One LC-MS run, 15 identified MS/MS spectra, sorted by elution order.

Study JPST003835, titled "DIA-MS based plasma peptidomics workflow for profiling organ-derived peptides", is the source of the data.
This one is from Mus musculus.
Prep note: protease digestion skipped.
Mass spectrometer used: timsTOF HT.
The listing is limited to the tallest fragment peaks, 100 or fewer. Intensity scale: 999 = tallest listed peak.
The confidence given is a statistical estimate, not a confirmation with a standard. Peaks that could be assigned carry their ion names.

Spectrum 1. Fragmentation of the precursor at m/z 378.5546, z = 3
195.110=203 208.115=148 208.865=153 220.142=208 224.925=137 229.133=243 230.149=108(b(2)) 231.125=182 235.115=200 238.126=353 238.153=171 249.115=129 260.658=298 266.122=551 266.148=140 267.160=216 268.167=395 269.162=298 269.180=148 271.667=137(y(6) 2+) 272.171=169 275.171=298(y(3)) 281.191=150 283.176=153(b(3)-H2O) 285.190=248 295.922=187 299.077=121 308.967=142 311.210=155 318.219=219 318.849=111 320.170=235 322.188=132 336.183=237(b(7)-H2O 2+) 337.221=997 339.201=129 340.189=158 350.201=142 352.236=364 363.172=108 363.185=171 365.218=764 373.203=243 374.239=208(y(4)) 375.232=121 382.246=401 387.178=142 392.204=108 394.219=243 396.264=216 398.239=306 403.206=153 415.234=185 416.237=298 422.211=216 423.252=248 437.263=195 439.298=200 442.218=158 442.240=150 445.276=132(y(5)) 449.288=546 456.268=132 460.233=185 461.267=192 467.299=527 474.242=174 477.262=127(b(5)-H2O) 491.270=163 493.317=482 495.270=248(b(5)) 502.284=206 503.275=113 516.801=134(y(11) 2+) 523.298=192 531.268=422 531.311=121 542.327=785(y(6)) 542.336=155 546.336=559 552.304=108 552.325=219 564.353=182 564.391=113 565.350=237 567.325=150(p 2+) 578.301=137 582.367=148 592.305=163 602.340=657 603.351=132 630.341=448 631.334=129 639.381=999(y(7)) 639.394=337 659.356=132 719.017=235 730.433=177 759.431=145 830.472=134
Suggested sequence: TKAGHPPAVKAG (high)
Chemical formula: C50H84N16O14 | Protein match: Death-associated protein 1 (Dap, Q91XC8)

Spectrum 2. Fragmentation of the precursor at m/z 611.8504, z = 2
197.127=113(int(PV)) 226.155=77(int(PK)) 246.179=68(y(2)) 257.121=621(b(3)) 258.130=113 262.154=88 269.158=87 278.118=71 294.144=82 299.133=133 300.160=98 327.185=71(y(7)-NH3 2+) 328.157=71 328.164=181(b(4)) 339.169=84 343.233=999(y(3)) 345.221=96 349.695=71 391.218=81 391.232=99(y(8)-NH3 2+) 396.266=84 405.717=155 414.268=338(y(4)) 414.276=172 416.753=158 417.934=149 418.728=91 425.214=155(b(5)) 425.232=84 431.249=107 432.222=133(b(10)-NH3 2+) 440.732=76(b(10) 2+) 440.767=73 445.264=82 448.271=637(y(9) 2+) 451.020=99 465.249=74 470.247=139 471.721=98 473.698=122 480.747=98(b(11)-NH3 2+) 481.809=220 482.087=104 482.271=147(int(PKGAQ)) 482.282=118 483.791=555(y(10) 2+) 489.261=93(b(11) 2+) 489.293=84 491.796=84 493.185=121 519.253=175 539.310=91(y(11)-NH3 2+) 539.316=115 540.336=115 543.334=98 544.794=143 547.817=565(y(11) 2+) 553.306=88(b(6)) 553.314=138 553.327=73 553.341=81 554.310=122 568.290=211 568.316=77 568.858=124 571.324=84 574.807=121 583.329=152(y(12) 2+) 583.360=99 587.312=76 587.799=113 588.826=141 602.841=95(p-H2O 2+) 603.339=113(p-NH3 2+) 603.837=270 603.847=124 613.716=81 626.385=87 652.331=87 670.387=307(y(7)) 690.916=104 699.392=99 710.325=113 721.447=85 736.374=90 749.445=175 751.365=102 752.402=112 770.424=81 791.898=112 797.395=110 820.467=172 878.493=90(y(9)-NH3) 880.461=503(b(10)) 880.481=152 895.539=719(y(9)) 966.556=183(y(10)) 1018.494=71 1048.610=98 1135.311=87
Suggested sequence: GAQAPKGAQAPVK (very high)
Chemical formula: C53H91N17O16

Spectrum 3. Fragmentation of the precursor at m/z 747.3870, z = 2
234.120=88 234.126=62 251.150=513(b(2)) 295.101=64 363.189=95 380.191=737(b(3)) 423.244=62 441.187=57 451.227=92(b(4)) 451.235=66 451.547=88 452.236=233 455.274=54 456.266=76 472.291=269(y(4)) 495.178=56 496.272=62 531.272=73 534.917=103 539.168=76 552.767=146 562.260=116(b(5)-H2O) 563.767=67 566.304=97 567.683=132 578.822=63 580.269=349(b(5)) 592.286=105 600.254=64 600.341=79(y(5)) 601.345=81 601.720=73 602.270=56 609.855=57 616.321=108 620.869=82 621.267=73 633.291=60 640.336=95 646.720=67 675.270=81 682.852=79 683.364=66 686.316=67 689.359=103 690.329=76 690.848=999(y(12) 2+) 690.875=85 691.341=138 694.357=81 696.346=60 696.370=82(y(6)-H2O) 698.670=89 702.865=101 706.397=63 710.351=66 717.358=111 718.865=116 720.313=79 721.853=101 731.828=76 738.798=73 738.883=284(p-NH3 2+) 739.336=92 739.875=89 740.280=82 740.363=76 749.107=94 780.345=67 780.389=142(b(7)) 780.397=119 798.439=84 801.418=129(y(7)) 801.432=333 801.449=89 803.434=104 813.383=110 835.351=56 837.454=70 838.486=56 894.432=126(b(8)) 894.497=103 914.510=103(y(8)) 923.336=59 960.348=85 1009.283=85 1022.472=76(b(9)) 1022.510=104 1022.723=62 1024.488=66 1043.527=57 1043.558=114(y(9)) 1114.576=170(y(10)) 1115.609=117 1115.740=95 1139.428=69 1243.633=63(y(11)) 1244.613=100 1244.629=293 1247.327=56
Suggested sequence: IHEAEISNQPLSR (very high)
Chemical formula: C63H104N20O22 | Protein match: CUB and zona pellucida-like domain-containing protein 1 (Cuzd1, P70412)

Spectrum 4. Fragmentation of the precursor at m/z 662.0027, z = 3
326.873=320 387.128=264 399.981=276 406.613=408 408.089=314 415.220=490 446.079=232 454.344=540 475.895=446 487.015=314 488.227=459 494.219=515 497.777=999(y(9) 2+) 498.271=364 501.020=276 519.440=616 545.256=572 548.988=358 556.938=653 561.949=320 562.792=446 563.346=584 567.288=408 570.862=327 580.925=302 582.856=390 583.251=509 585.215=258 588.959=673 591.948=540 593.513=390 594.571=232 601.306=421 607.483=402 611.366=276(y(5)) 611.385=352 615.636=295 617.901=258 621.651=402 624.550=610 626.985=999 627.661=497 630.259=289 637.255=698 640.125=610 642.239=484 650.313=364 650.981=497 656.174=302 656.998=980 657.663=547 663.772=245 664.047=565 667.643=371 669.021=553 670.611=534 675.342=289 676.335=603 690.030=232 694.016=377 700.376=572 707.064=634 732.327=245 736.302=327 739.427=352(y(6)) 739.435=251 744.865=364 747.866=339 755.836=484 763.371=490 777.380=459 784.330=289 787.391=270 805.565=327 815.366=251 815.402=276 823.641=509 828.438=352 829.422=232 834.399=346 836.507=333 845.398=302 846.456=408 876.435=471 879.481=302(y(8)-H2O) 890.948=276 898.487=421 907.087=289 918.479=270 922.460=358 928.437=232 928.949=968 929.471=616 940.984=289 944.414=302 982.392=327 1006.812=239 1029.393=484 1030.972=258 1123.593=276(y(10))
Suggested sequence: KNNFLEDEPSAQHRLVS (high)
Chemical formula: C85H134N26O29 | Protein match: Kallikrein-1 (Klk1, P15947)

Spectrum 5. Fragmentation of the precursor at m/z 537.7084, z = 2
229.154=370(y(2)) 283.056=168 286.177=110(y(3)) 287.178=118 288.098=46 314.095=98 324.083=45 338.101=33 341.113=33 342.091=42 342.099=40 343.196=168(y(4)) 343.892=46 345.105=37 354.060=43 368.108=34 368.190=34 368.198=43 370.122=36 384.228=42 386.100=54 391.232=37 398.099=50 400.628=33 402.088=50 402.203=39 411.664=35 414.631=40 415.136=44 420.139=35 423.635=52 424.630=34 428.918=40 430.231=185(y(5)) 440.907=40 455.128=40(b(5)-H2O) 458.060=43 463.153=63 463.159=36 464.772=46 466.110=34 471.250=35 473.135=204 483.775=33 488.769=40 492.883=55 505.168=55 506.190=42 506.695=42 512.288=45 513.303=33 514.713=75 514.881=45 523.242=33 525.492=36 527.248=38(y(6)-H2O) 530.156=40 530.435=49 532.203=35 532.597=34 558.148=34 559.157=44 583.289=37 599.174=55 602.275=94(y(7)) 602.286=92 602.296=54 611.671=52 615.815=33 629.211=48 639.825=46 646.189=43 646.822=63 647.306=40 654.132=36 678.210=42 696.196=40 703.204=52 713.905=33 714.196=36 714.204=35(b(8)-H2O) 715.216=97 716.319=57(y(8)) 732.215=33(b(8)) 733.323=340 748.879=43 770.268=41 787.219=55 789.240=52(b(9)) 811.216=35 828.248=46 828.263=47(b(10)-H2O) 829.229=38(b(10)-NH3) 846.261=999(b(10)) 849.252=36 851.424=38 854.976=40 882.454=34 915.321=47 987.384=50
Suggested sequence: [Gln->pyro-Glu]-QSGCNGDSGGPL (high)
Chemical formula: C41H63N13O19S | Protein match: Chymotrypsin-like elastase family member 3B (Cela3b, Q9CQ52)

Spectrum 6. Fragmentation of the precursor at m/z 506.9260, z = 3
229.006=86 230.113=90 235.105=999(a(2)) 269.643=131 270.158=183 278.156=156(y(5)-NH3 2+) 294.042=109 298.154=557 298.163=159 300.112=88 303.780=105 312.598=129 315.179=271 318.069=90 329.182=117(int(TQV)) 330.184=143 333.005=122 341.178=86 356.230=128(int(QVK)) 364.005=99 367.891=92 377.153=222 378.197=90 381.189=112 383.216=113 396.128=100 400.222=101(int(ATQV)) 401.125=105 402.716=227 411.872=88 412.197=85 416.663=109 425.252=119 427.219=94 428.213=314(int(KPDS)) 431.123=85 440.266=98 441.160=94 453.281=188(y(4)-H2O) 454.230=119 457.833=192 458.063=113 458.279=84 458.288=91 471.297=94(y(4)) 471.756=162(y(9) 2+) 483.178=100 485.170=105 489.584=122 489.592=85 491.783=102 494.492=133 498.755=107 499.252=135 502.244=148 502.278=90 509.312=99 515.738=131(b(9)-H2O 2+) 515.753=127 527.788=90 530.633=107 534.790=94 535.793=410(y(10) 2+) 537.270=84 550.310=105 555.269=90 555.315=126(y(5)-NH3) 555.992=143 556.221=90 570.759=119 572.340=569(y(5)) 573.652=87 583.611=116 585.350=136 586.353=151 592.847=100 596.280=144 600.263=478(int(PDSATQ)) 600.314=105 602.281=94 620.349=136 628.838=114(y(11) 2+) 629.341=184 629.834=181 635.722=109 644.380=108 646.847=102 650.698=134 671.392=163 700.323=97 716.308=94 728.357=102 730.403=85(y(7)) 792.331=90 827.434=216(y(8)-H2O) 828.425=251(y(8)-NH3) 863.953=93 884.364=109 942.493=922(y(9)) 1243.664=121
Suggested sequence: DFWKPDSATQVKP (very high)
Chemical formula: C70H103N17O21 | Protein match: Carboxypeptidase B (Cpb1, B2RS76)

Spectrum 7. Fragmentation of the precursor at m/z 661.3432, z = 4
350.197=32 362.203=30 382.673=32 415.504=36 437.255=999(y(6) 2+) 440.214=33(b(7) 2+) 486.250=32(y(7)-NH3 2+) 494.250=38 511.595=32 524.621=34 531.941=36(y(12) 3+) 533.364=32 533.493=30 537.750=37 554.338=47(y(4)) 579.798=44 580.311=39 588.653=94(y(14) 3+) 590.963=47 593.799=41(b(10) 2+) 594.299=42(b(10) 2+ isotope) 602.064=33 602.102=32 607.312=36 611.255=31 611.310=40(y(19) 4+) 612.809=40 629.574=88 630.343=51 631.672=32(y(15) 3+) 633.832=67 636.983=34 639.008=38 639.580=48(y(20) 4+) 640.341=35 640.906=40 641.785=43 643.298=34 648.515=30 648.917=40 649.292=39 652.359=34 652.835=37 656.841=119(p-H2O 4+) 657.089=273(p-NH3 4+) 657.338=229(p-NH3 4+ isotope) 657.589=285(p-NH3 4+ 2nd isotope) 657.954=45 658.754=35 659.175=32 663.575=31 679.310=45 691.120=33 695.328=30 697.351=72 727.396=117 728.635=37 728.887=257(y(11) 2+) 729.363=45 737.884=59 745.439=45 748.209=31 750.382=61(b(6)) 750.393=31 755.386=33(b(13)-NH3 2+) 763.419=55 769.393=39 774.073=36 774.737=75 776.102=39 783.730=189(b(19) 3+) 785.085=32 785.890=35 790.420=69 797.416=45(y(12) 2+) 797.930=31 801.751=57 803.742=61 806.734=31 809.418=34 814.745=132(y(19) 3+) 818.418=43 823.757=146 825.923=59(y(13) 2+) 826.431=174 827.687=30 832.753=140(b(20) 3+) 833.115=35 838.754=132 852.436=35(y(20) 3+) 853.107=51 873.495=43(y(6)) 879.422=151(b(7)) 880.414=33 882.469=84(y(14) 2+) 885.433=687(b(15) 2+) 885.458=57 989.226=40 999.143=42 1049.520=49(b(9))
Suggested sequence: SLYRTEELGHPRSQDYRLFFK (very high)
Chemical formula: C120H180N34O34 | Protein match: Inorganic pyrophosphatase 2, mitochondrial (Ppa2, Q91VM9)

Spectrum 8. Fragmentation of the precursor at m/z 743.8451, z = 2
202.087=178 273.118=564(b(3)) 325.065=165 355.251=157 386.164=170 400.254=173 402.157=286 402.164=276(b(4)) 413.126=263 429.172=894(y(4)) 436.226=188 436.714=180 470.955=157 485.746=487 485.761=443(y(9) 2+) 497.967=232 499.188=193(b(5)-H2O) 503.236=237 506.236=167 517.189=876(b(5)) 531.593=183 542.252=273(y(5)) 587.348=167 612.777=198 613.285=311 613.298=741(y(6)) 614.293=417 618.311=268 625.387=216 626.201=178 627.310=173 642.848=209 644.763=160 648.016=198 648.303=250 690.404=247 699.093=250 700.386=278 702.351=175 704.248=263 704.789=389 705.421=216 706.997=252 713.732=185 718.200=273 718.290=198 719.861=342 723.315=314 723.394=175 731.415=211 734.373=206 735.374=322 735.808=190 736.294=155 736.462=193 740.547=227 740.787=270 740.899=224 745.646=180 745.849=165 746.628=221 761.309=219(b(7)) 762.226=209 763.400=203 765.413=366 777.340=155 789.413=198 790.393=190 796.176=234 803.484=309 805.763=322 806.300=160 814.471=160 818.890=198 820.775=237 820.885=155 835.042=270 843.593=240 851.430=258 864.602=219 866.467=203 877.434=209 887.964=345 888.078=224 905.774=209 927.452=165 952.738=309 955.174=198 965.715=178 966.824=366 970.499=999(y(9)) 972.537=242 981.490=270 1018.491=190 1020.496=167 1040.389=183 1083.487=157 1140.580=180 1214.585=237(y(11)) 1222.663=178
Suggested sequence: NSAEDPFIAIHADS (very high)
Chemical formula: C64H95N17O24

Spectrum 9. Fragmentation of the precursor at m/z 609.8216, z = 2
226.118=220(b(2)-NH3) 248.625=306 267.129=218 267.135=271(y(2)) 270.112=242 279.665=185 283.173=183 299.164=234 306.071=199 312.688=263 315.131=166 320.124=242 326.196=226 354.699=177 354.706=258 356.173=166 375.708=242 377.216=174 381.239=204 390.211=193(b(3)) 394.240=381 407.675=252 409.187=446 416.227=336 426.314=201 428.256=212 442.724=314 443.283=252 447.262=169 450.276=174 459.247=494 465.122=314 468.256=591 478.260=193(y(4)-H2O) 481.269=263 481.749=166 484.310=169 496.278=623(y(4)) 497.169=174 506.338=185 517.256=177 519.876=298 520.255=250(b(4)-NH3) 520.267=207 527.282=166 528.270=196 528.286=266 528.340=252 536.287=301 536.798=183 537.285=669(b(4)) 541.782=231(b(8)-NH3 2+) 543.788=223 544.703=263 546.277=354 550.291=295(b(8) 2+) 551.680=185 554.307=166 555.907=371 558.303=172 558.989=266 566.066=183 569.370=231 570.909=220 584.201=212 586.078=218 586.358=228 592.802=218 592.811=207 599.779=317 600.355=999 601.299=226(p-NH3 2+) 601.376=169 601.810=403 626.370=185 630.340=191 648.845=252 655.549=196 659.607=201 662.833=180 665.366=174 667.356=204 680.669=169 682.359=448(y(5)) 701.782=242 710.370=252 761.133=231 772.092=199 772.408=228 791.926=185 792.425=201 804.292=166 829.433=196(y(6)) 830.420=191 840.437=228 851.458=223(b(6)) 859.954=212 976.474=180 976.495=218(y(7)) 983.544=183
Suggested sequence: KNFFWKTFT (very high)
Chemical formula: C62H83N13O13 | Protein match: Somatostatin (Sst, P60041)

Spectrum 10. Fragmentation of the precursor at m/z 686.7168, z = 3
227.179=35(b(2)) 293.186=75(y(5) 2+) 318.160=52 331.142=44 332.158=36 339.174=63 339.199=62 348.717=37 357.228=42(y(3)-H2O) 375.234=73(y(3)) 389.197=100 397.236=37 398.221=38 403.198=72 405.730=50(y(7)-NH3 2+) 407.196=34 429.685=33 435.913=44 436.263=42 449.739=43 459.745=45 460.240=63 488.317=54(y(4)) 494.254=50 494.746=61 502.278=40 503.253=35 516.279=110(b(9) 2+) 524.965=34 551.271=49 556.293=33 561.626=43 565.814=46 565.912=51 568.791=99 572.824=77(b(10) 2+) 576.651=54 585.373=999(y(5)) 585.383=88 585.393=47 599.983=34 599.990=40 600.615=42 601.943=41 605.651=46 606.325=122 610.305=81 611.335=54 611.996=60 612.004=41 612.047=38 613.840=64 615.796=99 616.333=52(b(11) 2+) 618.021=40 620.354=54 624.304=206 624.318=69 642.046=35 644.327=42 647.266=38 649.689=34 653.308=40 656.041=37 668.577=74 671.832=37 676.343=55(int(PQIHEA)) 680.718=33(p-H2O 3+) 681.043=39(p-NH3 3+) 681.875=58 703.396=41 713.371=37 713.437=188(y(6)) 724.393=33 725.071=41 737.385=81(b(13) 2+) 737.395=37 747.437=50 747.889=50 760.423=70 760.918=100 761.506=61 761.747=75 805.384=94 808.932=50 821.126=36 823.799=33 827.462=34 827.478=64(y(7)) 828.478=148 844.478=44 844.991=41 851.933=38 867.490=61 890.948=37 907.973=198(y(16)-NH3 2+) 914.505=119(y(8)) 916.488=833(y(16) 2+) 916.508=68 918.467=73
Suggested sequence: LLPQIHEAEISNQPLSRL (high)
Chemical formula: C91H152N26O28 | Protein match: CUB and zona pellucida-like domain-containing protein 1 (Cuzd1, P70412)

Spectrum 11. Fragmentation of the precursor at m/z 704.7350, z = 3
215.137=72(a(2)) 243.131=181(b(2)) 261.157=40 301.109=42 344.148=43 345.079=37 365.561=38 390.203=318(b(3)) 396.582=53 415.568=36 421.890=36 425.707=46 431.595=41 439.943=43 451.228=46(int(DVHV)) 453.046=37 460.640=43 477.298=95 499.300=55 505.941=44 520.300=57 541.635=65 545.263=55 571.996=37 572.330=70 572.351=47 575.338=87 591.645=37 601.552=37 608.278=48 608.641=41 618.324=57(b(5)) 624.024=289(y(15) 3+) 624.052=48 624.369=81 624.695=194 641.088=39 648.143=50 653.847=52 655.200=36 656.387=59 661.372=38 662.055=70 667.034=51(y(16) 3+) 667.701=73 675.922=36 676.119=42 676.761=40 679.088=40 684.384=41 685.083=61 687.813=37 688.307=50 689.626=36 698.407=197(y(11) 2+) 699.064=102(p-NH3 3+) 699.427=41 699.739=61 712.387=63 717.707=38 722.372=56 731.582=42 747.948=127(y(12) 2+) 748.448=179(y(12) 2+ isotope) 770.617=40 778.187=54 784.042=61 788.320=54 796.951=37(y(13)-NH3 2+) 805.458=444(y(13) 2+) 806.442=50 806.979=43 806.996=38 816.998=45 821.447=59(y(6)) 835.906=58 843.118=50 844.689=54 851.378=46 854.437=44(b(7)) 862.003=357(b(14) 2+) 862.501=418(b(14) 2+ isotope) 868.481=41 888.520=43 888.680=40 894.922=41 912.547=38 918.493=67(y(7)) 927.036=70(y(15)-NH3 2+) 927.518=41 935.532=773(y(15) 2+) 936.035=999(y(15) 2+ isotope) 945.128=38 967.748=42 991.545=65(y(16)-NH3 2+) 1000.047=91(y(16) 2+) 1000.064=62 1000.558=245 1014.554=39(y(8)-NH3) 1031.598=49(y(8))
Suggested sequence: LEFIDVHVKLPRFKIEE (very high)
Chemical formula: C100H158N24O26 | Protein match: Leukocyte elastase inhibitor A (Serpinb1a, Q9D154)

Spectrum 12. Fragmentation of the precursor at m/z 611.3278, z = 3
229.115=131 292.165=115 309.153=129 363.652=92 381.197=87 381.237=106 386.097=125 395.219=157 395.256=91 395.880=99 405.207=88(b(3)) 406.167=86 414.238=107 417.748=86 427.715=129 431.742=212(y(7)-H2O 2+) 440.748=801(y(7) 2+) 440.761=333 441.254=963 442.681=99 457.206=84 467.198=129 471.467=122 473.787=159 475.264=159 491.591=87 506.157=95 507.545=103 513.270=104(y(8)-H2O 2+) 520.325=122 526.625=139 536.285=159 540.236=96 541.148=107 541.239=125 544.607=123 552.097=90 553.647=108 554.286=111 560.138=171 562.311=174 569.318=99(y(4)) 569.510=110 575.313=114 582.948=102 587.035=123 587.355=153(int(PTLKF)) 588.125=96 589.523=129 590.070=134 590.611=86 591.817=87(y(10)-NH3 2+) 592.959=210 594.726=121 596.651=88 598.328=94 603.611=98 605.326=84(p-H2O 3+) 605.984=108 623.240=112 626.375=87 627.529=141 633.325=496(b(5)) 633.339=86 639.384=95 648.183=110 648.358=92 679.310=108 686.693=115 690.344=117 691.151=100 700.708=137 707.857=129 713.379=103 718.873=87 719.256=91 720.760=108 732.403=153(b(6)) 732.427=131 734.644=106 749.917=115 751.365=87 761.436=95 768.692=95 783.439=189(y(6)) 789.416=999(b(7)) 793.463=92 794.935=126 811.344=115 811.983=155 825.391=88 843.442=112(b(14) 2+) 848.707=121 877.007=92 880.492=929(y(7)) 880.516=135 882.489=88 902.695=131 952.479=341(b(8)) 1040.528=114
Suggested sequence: KEFEVVGYPTLKFFQ (very high)
Chemical formula: C90H130N18O23 | Protein match: Protein disulfide-isomerase A2 (Pdia2, D3Z6P0)

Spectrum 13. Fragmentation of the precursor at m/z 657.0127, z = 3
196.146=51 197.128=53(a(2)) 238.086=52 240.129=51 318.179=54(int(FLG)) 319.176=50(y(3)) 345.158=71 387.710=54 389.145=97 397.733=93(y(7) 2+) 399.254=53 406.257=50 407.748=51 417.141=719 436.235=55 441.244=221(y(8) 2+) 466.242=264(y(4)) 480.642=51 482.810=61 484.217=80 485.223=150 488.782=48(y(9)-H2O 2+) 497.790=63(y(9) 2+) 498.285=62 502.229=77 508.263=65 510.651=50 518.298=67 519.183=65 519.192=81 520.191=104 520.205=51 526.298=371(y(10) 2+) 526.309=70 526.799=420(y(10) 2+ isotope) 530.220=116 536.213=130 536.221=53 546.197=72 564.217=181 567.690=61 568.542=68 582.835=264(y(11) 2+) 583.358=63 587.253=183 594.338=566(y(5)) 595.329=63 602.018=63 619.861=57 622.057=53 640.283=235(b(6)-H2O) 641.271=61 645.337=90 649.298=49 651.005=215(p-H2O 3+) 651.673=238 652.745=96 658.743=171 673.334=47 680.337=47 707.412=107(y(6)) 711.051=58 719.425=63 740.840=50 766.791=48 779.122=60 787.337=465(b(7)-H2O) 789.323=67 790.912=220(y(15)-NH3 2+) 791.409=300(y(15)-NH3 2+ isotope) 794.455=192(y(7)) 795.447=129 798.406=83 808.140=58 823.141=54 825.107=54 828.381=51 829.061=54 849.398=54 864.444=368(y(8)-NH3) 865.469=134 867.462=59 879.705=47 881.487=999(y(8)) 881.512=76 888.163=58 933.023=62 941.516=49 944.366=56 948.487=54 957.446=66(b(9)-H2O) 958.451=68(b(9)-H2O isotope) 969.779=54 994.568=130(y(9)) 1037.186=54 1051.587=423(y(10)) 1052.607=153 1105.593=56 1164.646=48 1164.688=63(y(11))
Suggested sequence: [Gln->pyro-Glu]-QIFNGDFLGISSIKFRSG (very high)
Chemical formula: C91H137N23O26 | Protein match: Mucin-1 (Muc1, Q02496)

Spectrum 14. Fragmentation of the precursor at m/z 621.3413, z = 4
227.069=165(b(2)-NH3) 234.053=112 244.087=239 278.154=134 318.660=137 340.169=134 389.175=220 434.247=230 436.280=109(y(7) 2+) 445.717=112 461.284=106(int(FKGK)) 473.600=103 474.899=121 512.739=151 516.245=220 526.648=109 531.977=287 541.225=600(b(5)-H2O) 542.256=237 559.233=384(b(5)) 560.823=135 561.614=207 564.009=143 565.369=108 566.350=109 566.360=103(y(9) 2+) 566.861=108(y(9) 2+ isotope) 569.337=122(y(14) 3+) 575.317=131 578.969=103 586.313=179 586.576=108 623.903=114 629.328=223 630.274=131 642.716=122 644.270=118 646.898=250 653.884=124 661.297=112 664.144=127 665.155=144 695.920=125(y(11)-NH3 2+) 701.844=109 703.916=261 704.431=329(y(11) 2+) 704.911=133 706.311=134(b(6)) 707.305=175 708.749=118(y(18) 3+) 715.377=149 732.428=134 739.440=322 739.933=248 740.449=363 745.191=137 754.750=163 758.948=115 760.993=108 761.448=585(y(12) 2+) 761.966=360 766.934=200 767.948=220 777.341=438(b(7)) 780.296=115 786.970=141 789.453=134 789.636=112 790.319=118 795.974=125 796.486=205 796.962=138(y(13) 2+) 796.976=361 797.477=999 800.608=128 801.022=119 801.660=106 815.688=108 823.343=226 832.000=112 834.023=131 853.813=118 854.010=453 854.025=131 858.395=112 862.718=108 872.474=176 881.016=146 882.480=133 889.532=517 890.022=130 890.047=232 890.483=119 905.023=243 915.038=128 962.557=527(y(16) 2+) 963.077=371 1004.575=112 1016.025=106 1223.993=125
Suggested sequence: DQDTVFALANYILFKGKWKKP (high)
Chemical formula: C119H180N28O30

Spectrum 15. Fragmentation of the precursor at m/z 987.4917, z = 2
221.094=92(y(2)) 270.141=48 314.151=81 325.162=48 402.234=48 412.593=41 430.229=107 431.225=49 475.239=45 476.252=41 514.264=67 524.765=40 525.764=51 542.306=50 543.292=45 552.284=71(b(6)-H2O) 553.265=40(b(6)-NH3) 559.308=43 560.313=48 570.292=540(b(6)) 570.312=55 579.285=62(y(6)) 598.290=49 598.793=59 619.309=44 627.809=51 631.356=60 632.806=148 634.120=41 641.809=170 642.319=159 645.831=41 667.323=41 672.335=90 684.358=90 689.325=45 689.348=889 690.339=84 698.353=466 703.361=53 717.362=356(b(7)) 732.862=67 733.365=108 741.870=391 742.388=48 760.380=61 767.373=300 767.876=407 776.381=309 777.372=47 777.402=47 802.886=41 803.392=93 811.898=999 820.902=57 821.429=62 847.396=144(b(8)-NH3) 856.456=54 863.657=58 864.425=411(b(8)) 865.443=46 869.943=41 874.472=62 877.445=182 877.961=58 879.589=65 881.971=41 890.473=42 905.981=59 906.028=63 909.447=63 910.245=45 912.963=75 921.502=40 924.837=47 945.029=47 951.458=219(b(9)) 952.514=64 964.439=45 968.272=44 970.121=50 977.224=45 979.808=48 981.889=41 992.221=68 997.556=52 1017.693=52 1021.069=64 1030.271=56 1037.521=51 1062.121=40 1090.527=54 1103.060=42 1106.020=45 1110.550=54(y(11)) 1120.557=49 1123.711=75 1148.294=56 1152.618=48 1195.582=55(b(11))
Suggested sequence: SPTGNIFFSPFSISSALAM (high)
Chemical formula: C91H136N20O27S | Protein match: Leukocyte elastase inhibitor A (Serpinb1a, Q9D154)